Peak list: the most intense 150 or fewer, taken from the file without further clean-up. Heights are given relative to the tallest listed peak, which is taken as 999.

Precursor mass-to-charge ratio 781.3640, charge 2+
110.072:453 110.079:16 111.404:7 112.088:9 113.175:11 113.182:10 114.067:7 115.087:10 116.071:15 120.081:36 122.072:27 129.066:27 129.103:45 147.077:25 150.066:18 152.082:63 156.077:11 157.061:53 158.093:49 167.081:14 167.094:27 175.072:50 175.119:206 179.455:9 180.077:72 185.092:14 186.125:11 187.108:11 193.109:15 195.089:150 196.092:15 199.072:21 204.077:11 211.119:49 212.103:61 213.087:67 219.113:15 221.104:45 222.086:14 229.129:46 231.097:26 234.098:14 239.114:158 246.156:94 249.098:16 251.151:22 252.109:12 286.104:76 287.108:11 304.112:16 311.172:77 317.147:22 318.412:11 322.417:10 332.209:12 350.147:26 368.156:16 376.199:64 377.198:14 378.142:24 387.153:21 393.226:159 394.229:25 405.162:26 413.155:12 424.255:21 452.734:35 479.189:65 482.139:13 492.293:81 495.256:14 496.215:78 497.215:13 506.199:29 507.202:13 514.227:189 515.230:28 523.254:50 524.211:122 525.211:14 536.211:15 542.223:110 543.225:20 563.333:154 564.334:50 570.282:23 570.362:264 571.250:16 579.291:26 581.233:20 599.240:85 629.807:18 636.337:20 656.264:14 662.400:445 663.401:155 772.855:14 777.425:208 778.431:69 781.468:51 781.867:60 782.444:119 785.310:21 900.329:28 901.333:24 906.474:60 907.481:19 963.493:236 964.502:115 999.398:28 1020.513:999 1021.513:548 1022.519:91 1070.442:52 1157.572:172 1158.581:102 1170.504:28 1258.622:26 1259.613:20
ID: SSETHGGEDVAVFAR
Reliability: 0.99
Modified residues: none; Elemental formula: C65H100N20O25; Monoisotopic mass: 1560.7168 Da; Precursor mass error: -2.2 ppm; Share of listed intensity explained: 80%; Source protein: Intestinal-type alkaline phosphatase (ALPI, P09923); Protein's organism: Homo sapiens; Observed mass: 1560.713 Da
Peak identities: 1020.513 y10; 1021.513 y10 13C; 110.072 H immonium; 662.400 y6; 963.493 y9; 777.425 y7; 175.119 y1; 514.227 a5; 1157.572 y11; 393.226 y3; 239.114 int(TH); 663.401 y6 13C; 563.333 y5; 195.089 int(HG); 524.211 b5-H2O; 964.502 y9 13C; 542.223 b5; 1158.581 y11 13C; 246.156 y2; 1022.519 y10 13C2; 599.240 b6; 492.293 y4; 286.104 b3-H2O; 778.431 y7 13C; 213.087 int(ET-H2O); 376.199 y3-NH3; 906.474 y8; 157.061 b2-H2O; 1070.442 b11; 564.334 y5 13C; 175.072 b2; 211.119 int(TH-CO); 158.093 y1-NH3; 229.129 y2-NH3; 221.104 int(TH-H2O); 120.081 F immonium; 515.230 a5 13C; 900.329 b9; 999.398 b10; 167.094 int(HG-CO); 1258.622 y12; 579.291 y11++; 405.162 b4; 350.147 int(ETH-H2O); 231.097 int(ET); 394.229 y3 13C; 147.077 a2; 901.333 b9 13C; 570.282 y11-H2O++; 785.310 b8; 387.153 b4-H2O; 581.233 b6-H2O; 543.225 b5 13C; 907.481 y8 13C; 629.807 y12++; 304.112 b3; 571.250 a6; 368.156 int(ETH); 196.092 int(HG) 13C; 219.113 int(FA); 377.198 y3-NH3 13C; 656.264 b7; 772.855 p-NH3++; 525.211 b5-H2O 13C; 252.109 int(HGG); 287.108 b3-H2O 13C; 112.088 R-NH3 immonium

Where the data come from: Organism: Homo sapiens. Fragmentation method: HCD.